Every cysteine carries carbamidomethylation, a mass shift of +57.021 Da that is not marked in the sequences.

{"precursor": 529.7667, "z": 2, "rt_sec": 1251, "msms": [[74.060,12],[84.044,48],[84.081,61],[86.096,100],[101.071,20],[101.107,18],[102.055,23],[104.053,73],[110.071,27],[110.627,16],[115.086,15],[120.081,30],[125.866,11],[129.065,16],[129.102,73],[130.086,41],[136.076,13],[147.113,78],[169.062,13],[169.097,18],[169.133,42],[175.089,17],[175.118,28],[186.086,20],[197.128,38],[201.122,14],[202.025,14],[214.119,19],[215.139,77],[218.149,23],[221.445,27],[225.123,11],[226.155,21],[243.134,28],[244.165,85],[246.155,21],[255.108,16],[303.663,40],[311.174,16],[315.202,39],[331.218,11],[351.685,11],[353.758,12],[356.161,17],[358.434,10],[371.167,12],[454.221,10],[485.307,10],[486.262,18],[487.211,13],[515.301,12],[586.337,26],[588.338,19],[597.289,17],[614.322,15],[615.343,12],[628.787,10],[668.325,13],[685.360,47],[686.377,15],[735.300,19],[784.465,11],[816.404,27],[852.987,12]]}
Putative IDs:
1. ELMAQNQPK 99%
Calculated mass: 1057.5226 Da | Share of listed intensity explained: 55% | Source protein: Exostosin-like 3 (EXTL3, O43909) | Neutral mass: 1057.519 Da | Order not fixed by the main ion series: E1-L2, N6-Q7
Peak annotations: immonium E-H2O at 84.044 | immonium K-NH3 at 84.081 | immonium L/I at 86.096 | immonium Q at 101.071 | immonium K at 101.107 | a1 at 102.055 | immonium M at 104.053 | y1-H2O at 129.102 | y1-NH3 at 130.086 | y1 at 147.113 | a2 at 215.139 | b2-H2O at 225.123 | y2-H2O at 226.155 | b2 at 243.134 | y2 at 244.165 | b3-H2O at 356.161 | int(QNQ) at 371.167 | y4 at 486.262 | y5-NH3 at 597.289 | y5 at 614.322 | y6-NH3 at 668.325 | y6 at 685.360 | y7 at 816.404

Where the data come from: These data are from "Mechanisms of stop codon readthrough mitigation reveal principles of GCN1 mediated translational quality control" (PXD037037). Organisms in this study: Caenorhabditis elegans and Homo sapiens. The digest was prepared with trypsin. The spectra come from Q Exactive HF, and fragmentation was by HCD.